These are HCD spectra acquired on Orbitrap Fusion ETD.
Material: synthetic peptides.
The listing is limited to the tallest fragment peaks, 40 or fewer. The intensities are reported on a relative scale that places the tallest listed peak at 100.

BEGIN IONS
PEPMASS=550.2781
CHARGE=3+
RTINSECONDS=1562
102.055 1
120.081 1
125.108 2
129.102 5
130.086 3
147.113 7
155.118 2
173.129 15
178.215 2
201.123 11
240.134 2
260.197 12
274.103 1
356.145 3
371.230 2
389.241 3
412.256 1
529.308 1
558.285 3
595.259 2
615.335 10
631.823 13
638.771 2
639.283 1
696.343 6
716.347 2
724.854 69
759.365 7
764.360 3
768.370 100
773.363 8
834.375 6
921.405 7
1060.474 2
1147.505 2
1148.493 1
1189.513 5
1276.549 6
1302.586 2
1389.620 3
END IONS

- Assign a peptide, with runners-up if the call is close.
  - LSGEFSRQEPEELK (99%)

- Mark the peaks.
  {"y1": 147.113, "y2": 260.197, "y3": 389.241, "y5": 615.335, "y9^2+": 558.285, "y10^2+": 631.823, "y11^2+": 696.343, "y12^2+": 724.854, "y13^2+": 768.370, "b2": 201.123, "b12": 1389.620, "y1-18": 129.102, "y1-17": 130.086, "y3-18": 371.230, "y12-17^2+": 716.347, "b3-18": 240.134, "a2": 173.129, "internal SGE": 274.103, "internal EPE": 356.145, "immonium E": 102.055, "immonium F": 120.081}

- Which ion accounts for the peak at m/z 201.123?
  The ion observed at m/z 201.123 is b2. It represents the first 2 residues (LS), charge 1+.

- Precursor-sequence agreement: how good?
  The calculated m/z equals 550.2774; accordingly, the error equals +1.2 ppm.

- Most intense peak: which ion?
  The peak at m/z 768.370 is y13^2+: the last 13 residues (SGEFSRQEPEELK), charge 2+.

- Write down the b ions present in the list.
  b2 and b12.